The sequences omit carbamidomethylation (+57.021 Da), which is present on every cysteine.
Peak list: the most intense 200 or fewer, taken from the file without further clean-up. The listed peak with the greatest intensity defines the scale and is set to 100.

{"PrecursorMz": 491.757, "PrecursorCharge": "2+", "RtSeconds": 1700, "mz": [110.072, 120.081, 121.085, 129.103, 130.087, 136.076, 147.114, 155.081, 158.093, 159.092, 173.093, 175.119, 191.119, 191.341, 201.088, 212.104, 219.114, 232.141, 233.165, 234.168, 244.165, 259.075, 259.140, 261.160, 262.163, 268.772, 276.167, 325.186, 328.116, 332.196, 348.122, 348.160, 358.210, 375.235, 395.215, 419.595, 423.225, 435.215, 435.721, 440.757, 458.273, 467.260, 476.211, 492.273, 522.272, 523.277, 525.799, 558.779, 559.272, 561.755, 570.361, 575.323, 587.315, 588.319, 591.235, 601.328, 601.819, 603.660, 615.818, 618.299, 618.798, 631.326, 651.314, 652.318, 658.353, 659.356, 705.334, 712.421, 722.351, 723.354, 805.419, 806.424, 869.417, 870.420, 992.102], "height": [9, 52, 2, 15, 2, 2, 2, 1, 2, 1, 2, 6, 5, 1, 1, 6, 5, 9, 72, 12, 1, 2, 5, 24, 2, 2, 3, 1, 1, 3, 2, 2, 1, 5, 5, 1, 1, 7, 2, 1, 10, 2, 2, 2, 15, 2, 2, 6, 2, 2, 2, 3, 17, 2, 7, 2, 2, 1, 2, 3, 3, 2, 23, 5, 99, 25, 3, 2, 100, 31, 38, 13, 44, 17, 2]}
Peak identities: 175.12 (y1), 276.17 (y2), 375.24 (y3), 522.27 (y4), 651.31 (y5), 722.35 (y6), 869.42 (y7), 435.22 (y7^2+), 261.16 (b2), 332.20 (b3), 158.09 (y1-NH3), 259.14 (y2-NH3), 358.21 (y3-NH3), 458.27 (y4-CH4SO), 587.32 (y5-CH4SO), 658.35 (y6-CH4SO), 805.42 (y7-CH4SO), 233.17 (a2), 173.09 (internal AE-CO), 191.12 (internal FA-CO), 201.09 (internal AE), 219.11 (internal FA), 348.12 (internal AEM(+15.99)), 348.16 (internal M(+15.99)VT), 120.08 (immonium F), 121.09 (immonium F 13C), 234.17 (a2 13C), 262.16 (b2 13C), 523.28 (y4 13C), 588.32 (y5-CH4SO 13C), 652.32 (y5 13C), 659.36 (y6-CH4SO 13C), 723.35 (y6 13C), 806.42 (y7-CH4SO 13C), 870.42 (y7 13C)
Top hit: IFAEM(+15.99)VTR
Match probability: 99%
Monoisotopic mass: 981.4954 Da; Observed mass: 981.499 Da

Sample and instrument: organism=Homo sapiens. The method of fragmentation was HCD.